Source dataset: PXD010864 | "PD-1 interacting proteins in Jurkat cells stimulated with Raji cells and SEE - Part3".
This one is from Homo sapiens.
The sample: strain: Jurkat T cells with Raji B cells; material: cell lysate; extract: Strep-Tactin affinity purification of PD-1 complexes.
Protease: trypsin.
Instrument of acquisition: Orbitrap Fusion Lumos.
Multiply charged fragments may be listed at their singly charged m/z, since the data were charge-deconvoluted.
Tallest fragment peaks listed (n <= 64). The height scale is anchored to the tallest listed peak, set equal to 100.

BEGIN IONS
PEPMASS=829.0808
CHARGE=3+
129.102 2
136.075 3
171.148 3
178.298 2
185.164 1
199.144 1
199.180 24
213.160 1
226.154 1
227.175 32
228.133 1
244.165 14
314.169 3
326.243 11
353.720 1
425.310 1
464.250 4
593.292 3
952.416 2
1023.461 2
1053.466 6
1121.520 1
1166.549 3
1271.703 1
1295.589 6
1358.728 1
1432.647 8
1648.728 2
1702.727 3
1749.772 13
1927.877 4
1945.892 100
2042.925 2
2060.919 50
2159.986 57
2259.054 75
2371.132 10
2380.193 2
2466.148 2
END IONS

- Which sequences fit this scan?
  ILVVDPVTSEHELTC(cam)QAEGYPK (very high)

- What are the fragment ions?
  - y2+ +PK, 244.165
- y4+ +GY, 464.250
- y5+ +E, 593.292
- y8+ +C(cam)QA, 952.416
- y9+ +T, 1053.466
- y10+ +L, 1166.549
- y11+ +E, 1295.589
- y12+ +H, 1432.647
- y14+ +SE, 1648.728
- y15+ +T, 1749.772
- y17+ +PV, 1945.892
- y18+ +D, 2060.919
- y19+ +V, 2159.986
- y20+ +V, 2259.054
- b2+ +IL, 227.175
- b3+ +V, 326.243
- b4+ +V, 425.310
- y1-H2O+, 129.102
- y2-H2O+, 226.154
- y17-H2O+, 1927.877
- y18-H2O+, 2042.925
- a2+, 199.180
- int(VV-CO), 171.148
- int(LV-CO), 185.164
- int(VV), 199.144
- int(LV), 213.160
- int(VVD), 314.169
- imm Y, 136.075

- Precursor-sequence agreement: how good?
  m/z (calc) = 829.0808; error = 0.0 ppm.

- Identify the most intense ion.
  mz=1945.892; ion=y17+; description=the last 17 residues (PVTSEHELTCQAEGYPK), charge 1+

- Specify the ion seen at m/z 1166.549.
  At m/z 1166.549: y10+, corresponding to the last 10 residues (LTCQAEGYPK), charge 1+.

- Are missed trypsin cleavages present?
  Count: 0.